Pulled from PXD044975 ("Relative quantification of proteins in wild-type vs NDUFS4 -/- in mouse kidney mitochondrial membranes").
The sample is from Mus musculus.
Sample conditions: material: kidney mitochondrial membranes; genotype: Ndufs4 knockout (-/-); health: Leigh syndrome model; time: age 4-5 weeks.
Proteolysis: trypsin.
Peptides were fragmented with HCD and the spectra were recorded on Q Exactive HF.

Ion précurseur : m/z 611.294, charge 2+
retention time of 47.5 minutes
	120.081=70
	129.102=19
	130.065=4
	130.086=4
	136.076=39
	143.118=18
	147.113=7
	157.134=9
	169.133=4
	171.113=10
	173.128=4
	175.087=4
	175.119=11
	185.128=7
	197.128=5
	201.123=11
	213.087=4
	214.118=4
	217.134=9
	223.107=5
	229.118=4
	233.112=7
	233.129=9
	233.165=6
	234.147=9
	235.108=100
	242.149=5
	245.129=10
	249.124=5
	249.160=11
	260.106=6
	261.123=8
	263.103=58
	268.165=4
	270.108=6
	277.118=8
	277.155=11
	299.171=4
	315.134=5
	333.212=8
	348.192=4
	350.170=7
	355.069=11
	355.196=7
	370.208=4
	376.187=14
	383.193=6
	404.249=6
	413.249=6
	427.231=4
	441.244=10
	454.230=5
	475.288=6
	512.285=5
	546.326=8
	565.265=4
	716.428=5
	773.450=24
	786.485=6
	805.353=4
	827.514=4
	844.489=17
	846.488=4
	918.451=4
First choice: YLMQPDGLAVD [35%]
Observed mass: 1220.573 Da
Peaks accounted for: imm Y (136.076); y2 (233.112); a2 (249.160); b2 (277.155); b7 (805.353); b8 (918.451)